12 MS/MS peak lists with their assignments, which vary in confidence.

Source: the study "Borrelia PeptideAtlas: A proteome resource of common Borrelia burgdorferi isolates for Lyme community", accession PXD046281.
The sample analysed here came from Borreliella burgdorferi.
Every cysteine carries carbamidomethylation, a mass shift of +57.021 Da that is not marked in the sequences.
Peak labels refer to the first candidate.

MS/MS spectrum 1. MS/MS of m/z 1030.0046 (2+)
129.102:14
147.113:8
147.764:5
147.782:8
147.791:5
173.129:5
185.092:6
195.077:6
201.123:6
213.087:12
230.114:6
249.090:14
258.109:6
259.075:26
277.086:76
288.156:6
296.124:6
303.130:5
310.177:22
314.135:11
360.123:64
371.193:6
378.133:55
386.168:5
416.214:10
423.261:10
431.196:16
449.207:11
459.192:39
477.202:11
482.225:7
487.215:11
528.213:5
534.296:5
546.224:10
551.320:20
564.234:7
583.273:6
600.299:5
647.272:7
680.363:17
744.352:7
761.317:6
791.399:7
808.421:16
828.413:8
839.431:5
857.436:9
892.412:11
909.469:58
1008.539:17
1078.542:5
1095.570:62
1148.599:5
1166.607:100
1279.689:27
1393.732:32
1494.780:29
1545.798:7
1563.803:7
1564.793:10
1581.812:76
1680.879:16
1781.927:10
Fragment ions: [(147.113, "y1 +K"), (310.177, "y2 +Y"), (423.261, "y3 +I"), (551.320, "y4 +Q"), (680.363, "y5 +E"), (808.421, "y6 +Q"), (909.469, "y7 +T"), (1008.539, "y8 +V"), (1095.570, "y9 +S"), (1166.607, "y10 +A"), (1279.689, "y11 +I"), (1393.732, "y12 +N"), (1494.780, "y13 +T"), (1581.812, "y14 +S"), (1680.879, "y15 +V"), (1781.927, "y16 +T"), (277.086, "b2 +M(ox)E"), (378.133, "b3 +T"), (477.202, "b4 +V"), (564.234, "b5 +S"), (892.412, "b8 +TNI"), (129.102, "y1-H2O"), (534.296, "y4-NH3"), (1078.542, "y9-NH3"), (1148.599, "y10-H2O"), (1563.803, "y14-H2O"), (1564.793, "y14-NH3"), (213.087, "b2-CH4SO"), (259.075, "b2-H2O"), (314.135, "b3-CH4SO"), (360.123, "b3-H2O"), (459.192, "b4-H2O"), (546.224, "b5-H2O"), (647.272, "b6-H2O"), (761.317, "b7-H2O"), (828.413, "b8-CH4SO"), (249.090, "a2"), (449.207, "a4"), (173.129, "int(TV-CO)"), (201.123, "int(TV)"), (230.114, "int(TQ)"), (258.109, "int(QE)"), (288.156, "int(TVS)"), (303.130, "int(STN)"), (371.193, "int(EQI)"), (386.168, "int(QEQ)"), (416.214, "int(STNI)"), (487.215, "int(TQEQ)")]
Likeliest peptide: M(ox)ETVSTNIASVTQEQIYK at M+1
ID confidence: very high
Alternative assignments: none in contention
Explained intensity: 90%
Measured neutral mass: 2057.995 Da (M+1 peak)

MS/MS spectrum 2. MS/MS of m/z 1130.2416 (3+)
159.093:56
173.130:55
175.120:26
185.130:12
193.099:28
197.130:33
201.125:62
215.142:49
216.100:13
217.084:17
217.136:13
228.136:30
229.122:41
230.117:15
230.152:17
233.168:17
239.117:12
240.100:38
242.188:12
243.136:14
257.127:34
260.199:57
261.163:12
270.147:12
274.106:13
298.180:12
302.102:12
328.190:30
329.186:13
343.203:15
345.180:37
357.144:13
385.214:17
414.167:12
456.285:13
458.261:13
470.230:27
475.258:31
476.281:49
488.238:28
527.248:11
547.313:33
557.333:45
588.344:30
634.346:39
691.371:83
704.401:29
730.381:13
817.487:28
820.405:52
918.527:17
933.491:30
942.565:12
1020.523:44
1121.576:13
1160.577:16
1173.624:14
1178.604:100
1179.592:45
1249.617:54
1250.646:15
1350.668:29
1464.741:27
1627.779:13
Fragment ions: [(260.199, "y2 +IK"), (476.281, "y4 +SE"), (547.313, "y5 +A"), (634.346, "y6 +S"), (691.371, "y7 +G"), (820.405, "y8 +E"), (933.491, "y9 +L"), (1020.523, "y10 +S"), (1121.576, "y11 +T"), (1178.604, "y12 +G"), (1249.617, "y13 +A"), (1350.668, "y14 +T"), (1464.741, "y15 +N"), (1627.779, "y16 +Y"), (230.152, "b2 +TK"), (345.180, "b3 +D"), (458.261, "b4 +L"), (557.333, "b5 +V"), (704.401, "b6 +F"), (817.487, "b7 +L"), (918.527, "b8 +T"), (242.188, "y2-H2O"), (1160.577, "y12-H2O"), (1173.624, "b11-H2O"), (173.130, "int(TV-CO)"), (197.130, "int(LT-H2O)"), (201.125, "int(TV)"), (215.142, "int(LT)"), (216.100, "int(NT)"), (217.084, "int(TD)"), (228.136, "int(VQ)"), (229.122, "int(DL)"), (230.117, "int(TAG)"), (233.168, "int(FL-CO)"), (243.136, "int(LE)"), (257.127, "int(QQ)"), (261.163, "int(FL)"), (274.106, "int(TDG)"), (328.190, "int(DLV)"), (329.186, "int(TVQ)"), (456.285, "int(KDLV)"), (475.258, "int(DLVF)"), (1179.592, "y12 13C")]
Likeliest peptide: TKDLVFLTDGTITVQQYNTAGTSLEGSASEIK at M+1
ID confidence: low
Alternative assignments: TKDLVFLTDGTITVQ(deam)QYNTAGTSLEGSASEIK, very low; TKDLVFLTDGTITVQQ(deam)YNTAGTSLEGSASEIK, very low
Measured neutral mass: 3387.703 Da (M+1 peak)

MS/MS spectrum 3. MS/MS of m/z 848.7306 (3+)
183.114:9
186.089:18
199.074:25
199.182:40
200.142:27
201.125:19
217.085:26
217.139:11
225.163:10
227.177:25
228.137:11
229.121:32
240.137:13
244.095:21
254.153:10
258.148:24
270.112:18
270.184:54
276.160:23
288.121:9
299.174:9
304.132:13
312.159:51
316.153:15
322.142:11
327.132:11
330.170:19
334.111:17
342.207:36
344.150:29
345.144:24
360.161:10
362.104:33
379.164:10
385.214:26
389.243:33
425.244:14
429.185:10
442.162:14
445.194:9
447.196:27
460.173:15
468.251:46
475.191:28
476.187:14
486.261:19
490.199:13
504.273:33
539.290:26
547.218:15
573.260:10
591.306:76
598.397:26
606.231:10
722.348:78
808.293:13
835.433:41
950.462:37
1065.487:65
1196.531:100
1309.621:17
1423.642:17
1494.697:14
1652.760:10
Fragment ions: [(276.160, "y2 +EK"), (389.243, "y3 +L"), (504.273, "y4 +D"), (591.306, "y5 +S"), (722.348, "y6 +M"), (835.433, "y7 +I"), (950.462, "y8 +D"), (1065.487, "y9 +D"), (1196.531, "y10 +M"), (1309.621, "y11 +I"), (1494.697, "y13 +AN"), (1652.760, "y15 +GT"), (258.148, "y2-H2O"), (486.261, "y4-H2O"), (244.095, "int(AGD)"), (270.112, "int(DTA-H2O)"), (288.121, "int(DTA)"), (299.174, "int(ANI)"), (304.132, "int(YGT-H2O)"), (312.159, "int(IDT-H2O)"), (316.153, "int(SDL)"), (322.142, "int(YGT)"), (330.170, "int(IDT)"), (334.111, "int(MSD)"), (344.150, "int(DDI)"), (345.144, "int(DTAG)"), (360.161, "int(IMD)"), (362.104, "int(MDD)"), (445.194, "int(SDLE)"), (447.196, "int(DIMS)"), (475.191, "int(IMDD)"), (476.187, "int(IMDD) 13C")]
Likeliest peptide: (ac)-LIDTAGDYGTANIMDDIMSDLEK at M+1
ID confidence: very high
Alternative assignments: none in contention
Explained intensity: 59%
Measured neutral mass: 2543.170 Da (M+1 peak)

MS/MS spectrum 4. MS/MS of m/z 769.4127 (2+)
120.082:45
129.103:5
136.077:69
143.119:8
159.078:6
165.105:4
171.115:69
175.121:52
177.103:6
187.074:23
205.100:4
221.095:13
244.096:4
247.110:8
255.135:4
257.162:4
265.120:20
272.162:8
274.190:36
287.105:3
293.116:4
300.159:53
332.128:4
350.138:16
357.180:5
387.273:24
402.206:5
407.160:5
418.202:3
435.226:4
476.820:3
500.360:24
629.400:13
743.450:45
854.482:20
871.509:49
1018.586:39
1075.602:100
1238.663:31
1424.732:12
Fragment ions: -
Likeliest peptide: not identified
Measured neutral mass: 1536.811 Da

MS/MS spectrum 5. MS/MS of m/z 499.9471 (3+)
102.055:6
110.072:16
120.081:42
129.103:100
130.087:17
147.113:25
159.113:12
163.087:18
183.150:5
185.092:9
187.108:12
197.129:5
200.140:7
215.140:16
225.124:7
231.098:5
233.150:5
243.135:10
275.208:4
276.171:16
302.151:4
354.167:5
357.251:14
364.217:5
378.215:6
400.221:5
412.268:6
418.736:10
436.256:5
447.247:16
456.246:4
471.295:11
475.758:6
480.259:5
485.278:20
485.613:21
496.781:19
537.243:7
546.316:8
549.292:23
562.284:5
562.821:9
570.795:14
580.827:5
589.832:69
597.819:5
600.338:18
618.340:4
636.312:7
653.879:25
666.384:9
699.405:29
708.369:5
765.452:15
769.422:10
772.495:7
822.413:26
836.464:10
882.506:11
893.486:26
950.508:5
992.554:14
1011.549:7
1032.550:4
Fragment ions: [(147.113, "y1 +K"), (357.251, "y3 +PL"), (471.295, "y4 +N"), (600.338, "y5 +E"), (699.405, "y6 +V"), (836.464, "y7 +H"), (418.736, "y7 2+"), (893.486, "y8 +G"), (447.247, "y8 2+"), (992.554, "y9 +V"), (496.781, "y9 2+"), (546.316, "y10 2+ +V"), (589.832, "y11 2+ +S"), (653.879, "y12 2+ +K"), (436.256, "y12 3+"), (129.103, "y1-H2O"), (130.087, "y1-NH3"), (580.827, "y11-H2O 2+"), (159.113, "int(SV-CO)"), (187.108, "int(SV)"), (102.055, "Imm-E"), (110.072, "Imm-H"), (120.081, "Imm-F")]
Likeliest peptide: (ac)-FKSVVGHVENPLK at M+2
ID confidence: high
Alternative assignments: none in contention
Explained intensity: 58%
Measured neutral mass: 1496.819 Da (M+2 peak)

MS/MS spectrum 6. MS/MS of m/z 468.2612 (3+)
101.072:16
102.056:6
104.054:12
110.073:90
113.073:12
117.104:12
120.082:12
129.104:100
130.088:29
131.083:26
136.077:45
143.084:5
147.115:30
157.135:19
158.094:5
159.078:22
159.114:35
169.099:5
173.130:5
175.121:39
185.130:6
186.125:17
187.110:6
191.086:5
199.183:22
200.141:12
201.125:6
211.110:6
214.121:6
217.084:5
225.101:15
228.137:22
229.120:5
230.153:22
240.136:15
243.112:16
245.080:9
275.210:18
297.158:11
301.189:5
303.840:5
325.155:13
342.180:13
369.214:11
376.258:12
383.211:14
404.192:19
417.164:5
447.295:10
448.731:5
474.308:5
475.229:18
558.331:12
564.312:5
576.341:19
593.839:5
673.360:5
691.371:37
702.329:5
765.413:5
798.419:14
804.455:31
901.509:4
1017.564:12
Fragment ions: -
Likeliest peptide: unassigned
Measured neutral mass: 1401.762 Da

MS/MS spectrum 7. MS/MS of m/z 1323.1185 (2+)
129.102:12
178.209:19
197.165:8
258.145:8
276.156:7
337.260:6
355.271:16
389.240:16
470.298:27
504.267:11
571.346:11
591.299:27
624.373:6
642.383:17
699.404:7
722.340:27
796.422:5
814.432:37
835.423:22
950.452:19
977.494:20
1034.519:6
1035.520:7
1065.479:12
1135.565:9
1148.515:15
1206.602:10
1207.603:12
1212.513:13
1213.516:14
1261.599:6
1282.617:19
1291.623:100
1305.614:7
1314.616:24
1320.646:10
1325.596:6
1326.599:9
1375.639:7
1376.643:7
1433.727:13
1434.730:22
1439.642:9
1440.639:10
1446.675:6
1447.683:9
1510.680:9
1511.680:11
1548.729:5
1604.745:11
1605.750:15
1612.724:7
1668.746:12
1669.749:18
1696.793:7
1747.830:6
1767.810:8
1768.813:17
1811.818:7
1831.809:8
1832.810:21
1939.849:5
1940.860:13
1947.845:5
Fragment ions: [(276.156, "y2 +EK"), (389.240, "y3 +L"), (504.267, "y4 +D"), (591.299, "y5 +S"), (722.340, "y6 +M"), (835.423, "y7 +I"), (950.452, "y8 +D"), (1065.479, "y9 +D"), (1212.513, "y10 +M(ox)"), (1325.596, "y11 +I"), (1439.642, "y12 +N"), (1510.680, "y13 +A"), (1668.746, "y15 +GT"), (1831.809, "y16 +Y"), (355.271, "b3 +KLI"), (470.298, "b4 +D"), (571.346, "b5 +T"), (642.383, "b6 +A"), (699.404, "b7 +G"), (814.432, "b8 +D"), (977.494, "b9 +Y"), (1034.519, "b10 +G"), (1135.565, "b11 +T"), (1206.602, "b12 +A"), (1320.646, "b13 +N"), (1433.727, "b14 +I"), (129.102, "y1-H2O"), (258.145, "y2-H2O"), (1148.515, "y10-CH4SO"), (1261.599, "y11-CH4SO"), (1375.639, "y12-CH4SO"), (1446.675, "y13-CH4SO"), (1604.745, "y15-CH4SO"), (1767.810, "y16-CH4SO"), (1939.849, "y18-CH4SO"), (337.260, "b3-H2O"), (624.373, "b6-H2O"), (796.422, "b8-H2O"), (1314.616, "precursor-NH3 2+"), (1035.520, "b10 13C"), (1207.603, "b12 13C"), (1213.516, "y10 13C"), (1326.599, "y11 13C"), (1376.643, "y12-CH4SO 13C"), (1434.730, "b14 13C"), (1440.639, "y12 13C"), (1447.683, "y13-CH4SO 13C"), (1511.680, "y13 13C"), (1605.750, "y15-CH4SO 13C"), (1669.749, "y15 13C"), (1768.813, "y16-CH4SO 13C")]
Likeliest peptide: KLIDTAGDYGTANIM(ox)DDIMSDLEK
ID confidence: very high
Alternative assignments: none in contention
Explained intensity: 74%
Measured neutral mass: 2644.222 Da

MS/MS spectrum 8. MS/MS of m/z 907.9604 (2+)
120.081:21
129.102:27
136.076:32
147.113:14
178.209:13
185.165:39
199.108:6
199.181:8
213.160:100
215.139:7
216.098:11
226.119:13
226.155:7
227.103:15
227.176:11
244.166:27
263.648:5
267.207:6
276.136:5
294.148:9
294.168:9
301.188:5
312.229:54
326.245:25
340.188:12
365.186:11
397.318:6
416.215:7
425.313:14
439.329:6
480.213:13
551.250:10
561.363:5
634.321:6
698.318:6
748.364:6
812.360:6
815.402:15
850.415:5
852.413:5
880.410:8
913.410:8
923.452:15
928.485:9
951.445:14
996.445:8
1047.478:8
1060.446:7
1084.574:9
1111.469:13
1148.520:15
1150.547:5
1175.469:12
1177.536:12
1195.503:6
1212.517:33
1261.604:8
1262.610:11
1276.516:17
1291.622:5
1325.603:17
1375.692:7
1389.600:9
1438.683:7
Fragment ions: [(147.113, "y1 +K"), (294.148, "y2 +M(ox)"), (365.186, "y3 +A"), (480.213, "y4 +D"), (551.250, "y5 +A"), (698.318, "y6 +F"), (812.360, "y7 +N"), (913.410, "y8 +T"), (1060.446, "y9 +M(ox)"), (1175.469, "y10 +D"), (1276.516, "y11 +T"), (1389.600, "y12 +L"), (213.160, "b2 +VL"), (312.229, "b3 +V"), (425.313, "b4 +L"), (129.102, "y1-H2O"), (276.136, "y2-H2O"), (301.188, "y3-CH4SO"), (416.215, "y4-CH4SO"), (634.321, "y6-CH4SO"), (748.364, "y7-CH4SO"), (996.445, "y9-CH4SO"), (1111.469, "y10-CH4SO"), (1212.517, "y11-CH4SO"), (1325.603, "y12-CH4SO"), (1438.683, "y13-CH4SO"), (185.165, "a2"), (397.318, "a4"), (199.181, "int(LL-CO)"), (215.139, "int(LT)"), (216.098, "int(TN)"), (227.176, "int(LL)"), (326.245, "int(LVL)"), (439.329, "int(LVLL)"), (120.081, "Imm-F")]
Likeliest peptide: VLVLLTDM(ox)TNFADAM(ox)K at M+1
ID confidence: very high
Alternative assignments: none in contention
Explained intensity: 65%
Measured neutral mass: 1813.906 Da (M+1 peak)

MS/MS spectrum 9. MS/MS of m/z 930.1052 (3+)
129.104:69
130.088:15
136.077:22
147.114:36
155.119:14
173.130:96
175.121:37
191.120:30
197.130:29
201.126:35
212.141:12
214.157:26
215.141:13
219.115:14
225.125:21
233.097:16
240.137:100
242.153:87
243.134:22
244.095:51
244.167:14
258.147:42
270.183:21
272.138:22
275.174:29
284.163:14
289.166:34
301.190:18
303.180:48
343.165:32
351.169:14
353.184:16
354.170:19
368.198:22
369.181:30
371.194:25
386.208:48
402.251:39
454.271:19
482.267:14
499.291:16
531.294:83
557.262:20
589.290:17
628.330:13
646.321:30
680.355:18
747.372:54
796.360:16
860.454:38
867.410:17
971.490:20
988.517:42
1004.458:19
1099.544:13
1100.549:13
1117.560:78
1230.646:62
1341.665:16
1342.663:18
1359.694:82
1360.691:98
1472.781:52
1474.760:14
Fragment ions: [(175.121, "y1 +R"), (289.166, "y2 +N"), (402.251, "y3 +I"), (531.294, "y4 +E"), (646.321, "y5 +D"), (747.372, "y6 +T"), (860.454, "y7 +L"), (988.517, "y8 +Q"), (1117.560, "y9 +E"), (1230.646, "y10 +I"), (1359.694, "y11 +E"), (680.355, "y11 2+"), (1472.781, "y12 +I"), (272.138, "y2-NH3"), (971.490, "y8-NH3"), (1099.544, "y9-H2O"), (1342.663, "y11-NH3"), (353.184, "int(QIE-H2O)"), (371.194, "int(QIE)"), (136.077, "Imm-Y"), (1100.549, "y9-H2O 13C"), (1360.691, "y11 13C")]
Likeliest peptide: (ac)-TYSDADRGS(ph)IQIEIEQLTDEINR
ID confidence: low
Alternative assignments: (ac)-TYS(ph)DADRGSIQIEIEQLTDEINR, very low; (ac)-T(ph)YSDADRGSIQIEIEQLTDEINR, very low; (ac)-TY(ph)SDADRGSIQIEIEQLTDEINR, very low
Measured neutral mass: 2787.294 Da

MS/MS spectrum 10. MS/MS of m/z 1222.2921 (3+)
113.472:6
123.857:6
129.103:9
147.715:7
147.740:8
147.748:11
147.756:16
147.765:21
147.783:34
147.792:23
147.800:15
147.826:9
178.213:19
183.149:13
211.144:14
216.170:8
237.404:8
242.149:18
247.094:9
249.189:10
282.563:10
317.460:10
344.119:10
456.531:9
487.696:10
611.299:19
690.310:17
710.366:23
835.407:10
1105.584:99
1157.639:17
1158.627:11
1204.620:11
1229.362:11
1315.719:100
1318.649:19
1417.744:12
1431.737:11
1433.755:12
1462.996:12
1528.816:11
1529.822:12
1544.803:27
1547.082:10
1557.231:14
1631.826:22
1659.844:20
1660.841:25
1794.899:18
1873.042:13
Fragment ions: -
Likeliest peptide: no confident match
Measured neutral mass: 3663.854 Da

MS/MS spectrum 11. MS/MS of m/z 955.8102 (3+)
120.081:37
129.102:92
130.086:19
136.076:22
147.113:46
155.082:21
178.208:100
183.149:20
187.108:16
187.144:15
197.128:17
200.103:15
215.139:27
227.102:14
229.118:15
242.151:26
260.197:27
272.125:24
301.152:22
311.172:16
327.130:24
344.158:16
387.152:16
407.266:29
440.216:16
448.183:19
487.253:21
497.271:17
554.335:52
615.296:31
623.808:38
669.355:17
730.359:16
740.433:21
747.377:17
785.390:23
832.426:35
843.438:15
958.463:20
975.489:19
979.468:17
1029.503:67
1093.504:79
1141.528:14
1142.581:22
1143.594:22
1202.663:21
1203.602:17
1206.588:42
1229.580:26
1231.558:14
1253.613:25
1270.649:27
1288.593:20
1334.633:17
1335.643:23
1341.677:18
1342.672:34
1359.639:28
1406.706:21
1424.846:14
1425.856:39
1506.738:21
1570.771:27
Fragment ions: -
Likeliest peptide: no reliable match
Measured neutral mass: 2864.409 Da

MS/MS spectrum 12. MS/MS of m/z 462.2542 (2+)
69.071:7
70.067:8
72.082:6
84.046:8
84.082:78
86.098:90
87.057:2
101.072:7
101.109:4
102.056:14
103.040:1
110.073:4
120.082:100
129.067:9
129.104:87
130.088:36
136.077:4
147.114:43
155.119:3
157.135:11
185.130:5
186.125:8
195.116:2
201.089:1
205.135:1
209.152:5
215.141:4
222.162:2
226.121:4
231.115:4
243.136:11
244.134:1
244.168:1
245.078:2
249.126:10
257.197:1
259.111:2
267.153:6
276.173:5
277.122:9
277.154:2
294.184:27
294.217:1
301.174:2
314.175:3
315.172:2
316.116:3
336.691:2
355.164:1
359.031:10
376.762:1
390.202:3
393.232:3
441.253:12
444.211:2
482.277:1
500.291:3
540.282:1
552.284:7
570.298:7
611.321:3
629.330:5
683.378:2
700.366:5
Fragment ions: [(147.114, "y1 +K"), (294.184, "y2 +F"), (570.298, "y4 +FE"), (683.378, "y5 +I"), (500.291, "b4"), (629.330, "b5 +E"), (315.172, "b5 2+"), (129.104, "y1-H2O"), (130.088, "y1-NH3"), (276.173, "y2-H2O"), (277.154, "y2-NH3"), (552.284, "y4-H2O"), (482.277, "b4-H2O"), (611.321, "b5-H2O"), (84.046, "a1"), (249.126, "int(FE-CO)"), (259.111, "int(FE-H2O)"), (277.122, "int(FE)"), (390.202, "int(IFE)"), (84.082, "Imm-K-NH3"), (86.098, "Imm-L/I"), (101.109, "Imm-K"), (102.056, "Imm-E"), (120.082, "Imm-F")]
Likeliest peptide: (pyro)-EKIFEFK at M+1
ID confidence: very high
Alternative assignments: none in contention
Explained intensity: 77%
Measured neutral mass: 922.494 Da (M+1 peak)